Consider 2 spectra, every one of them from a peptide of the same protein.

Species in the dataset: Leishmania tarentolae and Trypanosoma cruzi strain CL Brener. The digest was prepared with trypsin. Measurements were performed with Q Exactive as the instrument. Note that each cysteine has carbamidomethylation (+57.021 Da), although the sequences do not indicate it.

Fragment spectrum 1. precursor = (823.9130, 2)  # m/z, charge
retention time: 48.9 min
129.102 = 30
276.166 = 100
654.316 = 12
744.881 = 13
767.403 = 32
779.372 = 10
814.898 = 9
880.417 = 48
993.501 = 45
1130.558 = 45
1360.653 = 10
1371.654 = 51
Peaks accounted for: {"y2 +TR": 276.17, "y7": 779.37, "y8 +T": 880.42, "y9 +L": 993.50, "y10 +H": 1130.56, "y12 +TE": 1360.65, "y13++ +K": 744.88, "b6": 654.32, "b7 +L": 767.40, "b13": 1371.65, "p-H2O++": 814.90}
Peptide matches: {"TGKTEHLTSAMVDTR": 0.99}

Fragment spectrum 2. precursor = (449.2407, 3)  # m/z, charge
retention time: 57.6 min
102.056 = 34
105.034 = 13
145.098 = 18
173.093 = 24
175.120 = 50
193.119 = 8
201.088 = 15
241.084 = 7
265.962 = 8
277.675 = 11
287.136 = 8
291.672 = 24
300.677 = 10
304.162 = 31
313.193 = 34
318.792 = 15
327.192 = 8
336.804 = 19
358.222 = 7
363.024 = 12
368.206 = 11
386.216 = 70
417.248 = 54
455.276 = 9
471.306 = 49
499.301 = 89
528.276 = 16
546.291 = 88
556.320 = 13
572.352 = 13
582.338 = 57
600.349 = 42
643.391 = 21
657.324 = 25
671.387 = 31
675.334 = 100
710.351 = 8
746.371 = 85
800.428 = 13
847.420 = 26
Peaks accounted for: {"y1 +R": 175.12, "y2 +E": 304.16, "y3 +L": 417.25, "y4 +E": 546.29, "y5 +E": 675.33, "y6 +A": 746.37, "y7 +T": 847.42, "b4": 386.22, "b5 +L": 499.30, "b6 +T": 600.35, "b6++": 300.68, "b7 +A": 671.39, "b8 +E": 800.43, "y2-NH3": 287.14, "y4-H2O": 528.28, "y5-H2O": 657.32, "b4-H2O": 368.21, "b6-H2O": 582.34, "b6-H2O++": 291.67, "b7-H2O++": 327.19, "a4": 358.22, "a5": 471.31, "a6": 572.35, "a7": 643.39, "int(TA-CO)": 145.10, "int(TA)": 173.09, "int(AE)": 201.09, "imm. E": 102.06}
Peptide matches: {"RAGTLTAEELER": 0.99}

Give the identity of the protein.
40S ribosomal protein S18, putative (Tc00.1047053506679.100, Q4E093, Trypanosoma cruzi).

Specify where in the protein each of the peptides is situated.
RAGTLTAEELER (56-67), TGKTEHLTSAMVDTR (93-107).

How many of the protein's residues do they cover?
27 of the 153 residues, or 18%.